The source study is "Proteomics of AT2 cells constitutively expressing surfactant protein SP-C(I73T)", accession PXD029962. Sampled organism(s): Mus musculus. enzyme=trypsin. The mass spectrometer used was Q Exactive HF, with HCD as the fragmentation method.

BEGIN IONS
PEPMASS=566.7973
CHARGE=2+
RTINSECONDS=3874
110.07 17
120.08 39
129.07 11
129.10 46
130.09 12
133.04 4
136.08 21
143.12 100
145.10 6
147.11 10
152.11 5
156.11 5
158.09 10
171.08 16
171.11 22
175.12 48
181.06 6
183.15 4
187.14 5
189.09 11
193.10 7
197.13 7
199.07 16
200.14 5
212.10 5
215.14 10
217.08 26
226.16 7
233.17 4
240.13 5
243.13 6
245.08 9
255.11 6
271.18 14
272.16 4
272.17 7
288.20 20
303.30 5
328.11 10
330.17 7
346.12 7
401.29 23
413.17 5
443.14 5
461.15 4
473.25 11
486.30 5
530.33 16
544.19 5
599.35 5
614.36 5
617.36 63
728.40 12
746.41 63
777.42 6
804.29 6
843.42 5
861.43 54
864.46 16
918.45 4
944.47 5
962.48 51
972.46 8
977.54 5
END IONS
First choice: GLTDESEILR
Estimated confidence: very strong, 99%
Other candidates: n/a
Formula: C47H81N13O19 | Intensity explained: 66% | Backbone bonds with an ion: 8 of 9 | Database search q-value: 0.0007 | Residues the ladder does not order: G1-L2
Fragment ions:
143.12: a2
158.09: y1-NH3
171.11: b2
175.12: y1
187.14: int. LT-CO
189.09: int. TD-CO
197.13: int. LT-H2O
199.07: int. TD-H2O
215.14: int. LT
217.08: int. TD
243.13: int. EI
245.08: int. DE
271.18: y2-NH3
272.16: b3
288.20: y2
328.11: int. TDE-H2O
330.17: int. LTD
346.12: int. TDE
401.29: y3
461.15: int. DESE
530.33: y4
599.35: y5-H2O
617.36: y5
728.40: y6-H2O
746.41: y6
843.42: y7-H2O
861.43: y7
944.47: y8-H2O
962.48: y8